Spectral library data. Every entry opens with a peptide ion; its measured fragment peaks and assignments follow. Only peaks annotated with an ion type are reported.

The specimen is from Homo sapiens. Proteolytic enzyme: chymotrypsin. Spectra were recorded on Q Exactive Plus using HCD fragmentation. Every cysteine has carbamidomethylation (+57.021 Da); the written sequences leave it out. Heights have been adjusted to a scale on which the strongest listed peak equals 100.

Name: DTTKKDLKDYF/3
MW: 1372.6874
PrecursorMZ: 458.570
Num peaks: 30
120.081 100 imm. F
136.076 32 imm. Y
166.086 68 y1
189.087 33 a2
199.072 5 b2-H2O
212.139 4 internal TK-H2O
217.082 11 b2
230.150 10 internal TK
300.118 4 b3-H2O
329.149 7 y2
420.229 5 y10+++
452.564 4 prec-H2O+++
452.897 6 prec-NH3+++
456.762 4 b8-H2O++
465.766 7 b8++
472.238 4 internal DLKD
485.312 4 internal KKDL
514.274 9 b9-H2O++
523.281 9 b9++
528.789 5 y8++
556.307 4 b5-H2O
572.271 6 y4
579.314 18 y9++
595.809 4 b10-H2O++
596.302 4 b10-NH3++
604.811 11 b10++
629.839 6 y10++
685.357 5 y5
800.383 5 y6
928.479 9 y7
Match confidence: 99%